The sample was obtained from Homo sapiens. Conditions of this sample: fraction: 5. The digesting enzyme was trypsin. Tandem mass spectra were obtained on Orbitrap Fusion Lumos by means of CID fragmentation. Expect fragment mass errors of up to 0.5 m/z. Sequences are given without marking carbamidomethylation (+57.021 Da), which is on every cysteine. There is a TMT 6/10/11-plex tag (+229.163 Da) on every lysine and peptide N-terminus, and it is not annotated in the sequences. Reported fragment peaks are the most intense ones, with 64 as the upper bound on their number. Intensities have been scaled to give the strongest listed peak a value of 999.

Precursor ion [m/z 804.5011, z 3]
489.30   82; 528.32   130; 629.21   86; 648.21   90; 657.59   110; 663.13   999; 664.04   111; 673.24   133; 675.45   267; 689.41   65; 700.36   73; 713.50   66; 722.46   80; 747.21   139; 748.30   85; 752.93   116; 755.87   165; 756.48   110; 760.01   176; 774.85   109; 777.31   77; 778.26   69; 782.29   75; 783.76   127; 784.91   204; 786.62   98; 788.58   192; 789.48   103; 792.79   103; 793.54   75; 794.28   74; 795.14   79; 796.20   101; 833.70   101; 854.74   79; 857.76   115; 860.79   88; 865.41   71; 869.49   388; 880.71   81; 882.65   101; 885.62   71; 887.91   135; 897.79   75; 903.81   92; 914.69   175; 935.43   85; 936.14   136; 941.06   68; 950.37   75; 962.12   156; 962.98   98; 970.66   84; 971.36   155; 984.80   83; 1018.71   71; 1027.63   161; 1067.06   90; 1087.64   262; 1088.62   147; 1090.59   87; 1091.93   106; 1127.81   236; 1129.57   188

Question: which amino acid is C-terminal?
Lysine, symbol K.

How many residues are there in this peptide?
Length: 15 residues.

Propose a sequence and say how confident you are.
EILLKGPDWILGEIK
Match probability: 99%

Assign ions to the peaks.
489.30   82 y2; 528.32   130 ?; 629.21   86 ?; 648.21   90 ?; 657.59   110 ?; 663.13   999 b8^2; 664.04   111 ?; 673.24   133 ?; 675.45   267 y4; 689.41   65 ?; 700.36   73 ?; 713.50   66 ?; 722.46   80 ?; 747.21   139 ?; 748.30   85 ?; 752.93   116 ?; 755.87   165 ?; 756.48   110 ?; 760.01   176 ?; 774.85   109 ?; 777.31   77 ?; 778.26   69 ?; 782.29   75 ?; 783.76   127 ?; 784.91   204 ?; 786.62   98 ?; 788.58   192 y5; 789.48   103 y5 M+1; 792.79   103 ?; 793.54   75 ?; 794.28   74 ?; 795.14   79 ?; 796.20   101 ?; 833.70   101 ?; 854.74   79 ?; 857.76   115 y11^2; 860.79   88 ?; 865.41   71 ?; 869.49   388 b11^2; 880.71   81 ?; 882.65   101 ?; 885.62   71 ?; 887.91   135 ?; 897.79   75 b12^2; 903.81   92 ?; 914.69   175 ?; 935.43   85 ?; 936.14   136 ?; 941.06   68 ?; 950.37   75 ?; 962.12   156 ?; 962.98   98 ?; 970.66   84 y13^2; 971.36   155 ?; 984.80   83 ?; 1018.71   71 ?; 1027.63   161 ?; 1067.06   90 ?; 1087.64   262 y7; 1088.62   147 y7 M+1; 1090.59   87 ?; 1091.93   106 ?; 1127.81   236 ?; 1129.57   188 ?

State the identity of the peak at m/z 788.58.
m/z 788.58 is assigned as y5, that is, the last 5 residues (LGEIK), charge 1+.

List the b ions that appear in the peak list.
b8, b11 and b12.

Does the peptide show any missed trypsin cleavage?
No cut occurred after K5, so the count is 1.

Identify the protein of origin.
NADH dehydrogenase [ubiquinone] flavoprotein 1, mitochondrial (NDUFV1, P49821), residues 67 to 81.